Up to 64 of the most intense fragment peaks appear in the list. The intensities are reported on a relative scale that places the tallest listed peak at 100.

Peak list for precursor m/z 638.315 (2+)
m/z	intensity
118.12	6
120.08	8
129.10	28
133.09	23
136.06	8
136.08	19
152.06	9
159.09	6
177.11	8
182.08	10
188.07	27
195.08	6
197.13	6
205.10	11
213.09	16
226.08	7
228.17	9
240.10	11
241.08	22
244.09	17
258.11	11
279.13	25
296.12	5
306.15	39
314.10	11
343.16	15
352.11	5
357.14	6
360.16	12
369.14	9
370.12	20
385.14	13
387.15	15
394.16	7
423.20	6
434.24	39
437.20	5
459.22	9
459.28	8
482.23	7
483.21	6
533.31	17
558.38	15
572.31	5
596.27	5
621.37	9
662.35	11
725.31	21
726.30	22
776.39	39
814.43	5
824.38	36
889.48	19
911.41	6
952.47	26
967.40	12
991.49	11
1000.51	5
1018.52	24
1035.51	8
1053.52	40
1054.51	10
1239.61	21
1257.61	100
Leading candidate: QEEINEVKTW
Certainty: 0.99
Modified residues: none | Intensity explained: 52% | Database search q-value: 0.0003 | Measured neutral mass: 1274.615 Da | Order taken from the database: Q1-E2
Peak labels:
118.12	6	unknown
120.08	8	unknown
129.10	28	unknown
133.09	23	unknown
136.06	8	unknown
136.08	19	unknown
152.06	9	unknown
159.09	6	immonium W
177.11	8	unknown
182.08	10	unknown
188.07	27	unknown
195.08	6	unknown
197.13	6	unknown
205.10	11	y1
213.09	16	unknown
226.08	7	NE-H2O internal
228.17	9	VK internal
240.10	11	b2-H2O
241.08	22	b2-NH3
244.09	17	NE internal
258.11	11	b2
279.13	25	unknown
296.12	5	unknown
306.15	39	y2
314.10	11	unknown
343.16	15	NEV internal
352.11	5	unknown
357.14	6	unknown
360.16	12	unknown
369.14	9	b3-H2O
370.12	20	b3-NH3
385.14	13	unknown
387.15	15	b3
394.16	7	unknown
423.20	6	unknown
434.24	39	y3
437.20	5	unknown
459.22	9	unknown
459.28	8	unknown
482.23	7	b4-H2O
483.21	6	b4-NH3
533.31	17	y4
558.38	15	unknown
572.31	5	unknown
596.27	5	b5-H2O
621.37	9	unknown
662.35	11	y5
725.31	21	b6-H2O
726.30	22	b6-NH3
776.39	39	y6
814.43	5	unknown
824.38	36	b7-H2O
889.48	19	y7
911.41	6	unknown
952.47	26	b8-H2O
967.40	12	unknown
991.49	11	unknown
1000.51	5	y8-H2O
1018.52	24	y8
1035.51	8	unknown
1053.52	40	b9-H2O
1054.51	10	b9-NH3
1239.61	21	unknown
1257.61	100	unknown

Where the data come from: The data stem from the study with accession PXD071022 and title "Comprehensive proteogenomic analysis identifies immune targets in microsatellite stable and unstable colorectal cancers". Source organism: Homo sapiens. The sample: material: primary tumor tissue (rectum); clinical group: rectum adenocarcinoma; extract: HLA class I peptides (W6/32 immunoprecipitation). The peptides under study were measured in the absence of a protease digestion step. Recorded on Orbitrap Ascend.